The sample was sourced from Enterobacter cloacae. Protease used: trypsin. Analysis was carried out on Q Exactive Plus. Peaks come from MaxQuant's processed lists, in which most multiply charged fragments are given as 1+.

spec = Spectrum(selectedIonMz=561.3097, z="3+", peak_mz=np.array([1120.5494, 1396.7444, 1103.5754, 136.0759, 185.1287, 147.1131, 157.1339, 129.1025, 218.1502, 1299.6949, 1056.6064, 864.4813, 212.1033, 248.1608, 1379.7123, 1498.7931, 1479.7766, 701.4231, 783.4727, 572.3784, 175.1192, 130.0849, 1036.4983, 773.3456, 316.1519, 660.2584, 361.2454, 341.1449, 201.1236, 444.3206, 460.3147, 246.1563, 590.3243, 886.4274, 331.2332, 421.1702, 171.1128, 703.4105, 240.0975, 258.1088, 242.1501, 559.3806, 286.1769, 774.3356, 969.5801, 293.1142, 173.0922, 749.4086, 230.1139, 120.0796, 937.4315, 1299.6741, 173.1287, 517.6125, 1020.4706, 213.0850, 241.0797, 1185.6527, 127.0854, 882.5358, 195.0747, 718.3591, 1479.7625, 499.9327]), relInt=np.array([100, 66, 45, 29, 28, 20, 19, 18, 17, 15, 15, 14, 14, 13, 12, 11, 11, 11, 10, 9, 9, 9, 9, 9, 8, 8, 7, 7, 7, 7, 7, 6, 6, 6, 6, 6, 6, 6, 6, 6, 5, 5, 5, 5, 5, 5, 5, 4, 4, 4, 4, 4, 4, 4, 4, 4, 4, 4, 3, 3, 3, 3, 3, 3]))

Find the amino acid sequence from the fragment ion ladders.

From precursor m/z 561.3097 and charge 3+, the neutral mass comes to 1680.907 Da.

In the y series, reading runs from the C-terminus and begins at water plus a proton (19.018):
y1 147.1131: +128.0953 = K
y2 248.1608: +101.0477 = T
y3 361.2454: +113.0846 = L/I
y4 460.3147: +99.0693 = V
y5 559.3806: +99.0659 = V
y7 783.4727: +224.0921 = a gap that fits H + S (order open)
y8 882.5358: +99.0631 = V
y9 969.5801: +87.0443 = S
y10 1056.6064: +87.0263 = S
y11 1185.6527: +129.0463 = E
y12 1299.6949: +114.0422 = N
y13 1396.7444: +97.0495 = P
Going from the last y ion to the whole peptide (MH+): 285.17 = a gap that this step does not resolve

b series, read from the N-terminus, beginning at a proton (1.007):
b2 185.1287: +184.1214 = a gap that fits A + L/I (order open)
b3 286.1769: +101.0482 = T

Putting the steps together: (184.1214 Da)TPNESSV(224.0921 Da)VVLTK. This is not a full sequence. I and L are not distinguished.

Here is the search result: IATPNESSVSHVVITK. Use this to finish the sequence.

IA accounts for the 184.1214 gap (calc. 184.121).
SH accounts for the 224.0921 gap (calc. 224.091).
The whole peptide comes to 1680.905 Da, against 1680.907 measured.

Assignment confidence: 99%
Peak labels:
mz,ion
129.1025,y1-H2O
130.0849,y1-NH3
147.1131,y1
157.1339,a2
185.1287,b2
248.1608,y2
286.1769,b3
341.1449,internal PNE
361.2454,y3
460.3147,y4
499.9327,y14 3+
559.3806,y5
783.4727,y7
882.5358,y8
969.5801,y9
1056.6064,y10
1185.6527,y11
1299.6949,y12
1379.7123,y13-NH3
1396.7444,y13
1479.7766,y14-H2O